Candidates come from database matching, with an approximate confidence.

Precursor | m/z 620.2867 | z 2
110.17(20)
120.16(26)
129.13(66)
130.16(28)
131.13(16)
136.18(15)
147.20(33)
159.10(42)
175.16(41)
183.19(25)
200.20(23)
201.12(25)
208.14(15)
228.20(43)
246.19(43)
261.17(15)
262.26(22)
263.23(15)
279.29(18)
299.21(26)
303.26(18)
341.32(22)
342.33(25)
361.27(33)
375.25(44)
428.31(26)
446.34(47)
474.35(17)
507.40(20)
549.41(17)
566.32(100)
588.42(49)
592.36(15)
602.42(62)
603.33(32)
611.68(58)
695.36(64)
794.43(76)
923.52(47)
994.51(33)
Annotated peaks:
566.32	y4
794.43	y6
695.36	y5
611.68	prec-18^2
446.34	b5
923.52	y7
228.20	b3-18
246.19	b3
159.10	b2
175.16	y1
994.51	y8
299.21	b4-18
428.31	b5-18
136.18	imm. Y
Peptide call: TGSAEVEPYMR (very strong, 99%)
Explained intensity: 49%
Bonds covered: 7 of 10
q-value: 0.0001
Precursor neutral mass: 1238.559 Da

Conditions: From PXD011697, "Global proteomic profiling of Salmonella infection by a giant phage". This one is from Salmonella phage SPN3US. Recorded for this sample: material: cells; medium: M9CA medium with glucose. The protease here was trypsin. Data were collected on Orbitrap Fusion Lumos. Expect fragment mass errors of up to 0.5 m/z.